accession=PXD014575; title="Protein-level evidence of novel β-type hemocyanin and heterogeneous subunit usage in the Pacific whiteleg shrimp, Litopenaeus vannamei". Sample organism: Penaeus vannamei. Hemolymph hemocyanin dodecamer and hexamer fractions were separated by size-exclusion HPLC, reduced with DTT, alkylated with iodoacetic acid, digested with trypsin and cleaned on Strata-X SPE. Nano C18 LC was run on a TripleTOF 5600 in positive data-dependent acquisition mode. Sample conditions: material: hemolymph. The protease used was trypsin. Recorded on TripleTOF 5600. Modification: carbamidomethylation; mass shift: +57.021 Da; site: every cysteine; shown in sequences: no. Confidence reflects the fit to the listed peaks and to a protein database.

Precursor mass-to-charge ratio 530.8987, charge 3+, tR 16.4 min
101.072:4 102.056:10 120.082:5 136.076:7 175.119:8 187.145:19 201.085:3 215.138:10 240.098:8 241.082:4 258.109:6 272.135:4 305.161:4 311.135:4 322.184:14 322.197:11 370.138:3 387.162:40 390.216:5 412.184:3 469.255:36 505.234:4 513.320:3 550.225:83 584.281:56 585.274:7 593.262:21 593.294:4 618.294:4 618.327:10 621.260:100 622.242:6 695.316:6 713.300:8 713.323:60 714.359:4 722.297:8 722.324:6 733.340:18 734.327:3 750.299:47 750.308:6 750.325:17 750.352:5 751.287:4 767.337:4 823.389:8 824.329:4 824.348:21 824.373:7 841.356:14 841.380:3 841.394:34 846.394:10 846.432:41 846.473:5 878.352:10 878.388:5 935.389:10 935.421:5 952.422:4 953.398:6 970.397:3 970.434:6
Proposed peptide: RDDYAEQEDFFR
Probability: 0.99
Modified residues: none
Molecular formula: C69H95N19O25
Calculated mass: 1589.6746 Da
Intensity explained: 60%
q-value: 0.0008
Source protein: FreD (C7M84_019614, A0A423SEB7)
Protein positions: 118-129
Neutral mass: 1589.674 Da
Stretches of unproven order: R1-D2
Fragment annotation:
101.072 Q immonium
102.056 E immonium
120.082 F immonium
136.076 Y immonium
175.119 y1
201.085 internal AE
240.098 internal EQ-H2O
258.109 internal EQ
272.135 b2
305.161 y2-NH3
311.135 b5++
322.184 y2
370.138 b3-NH3
387.162 b3
412.184 y6-H2O++
469.255 y3
550.225 b4
584.281 y4
593.262 a5
621.260 b5
695.316 y5-H2O
713.323 y5
750.308 b6
824.348 y6-NH3
841.380 y6
878.352 b7
952.422 y7-H2O
953.398 y7-NH3
970.434 y7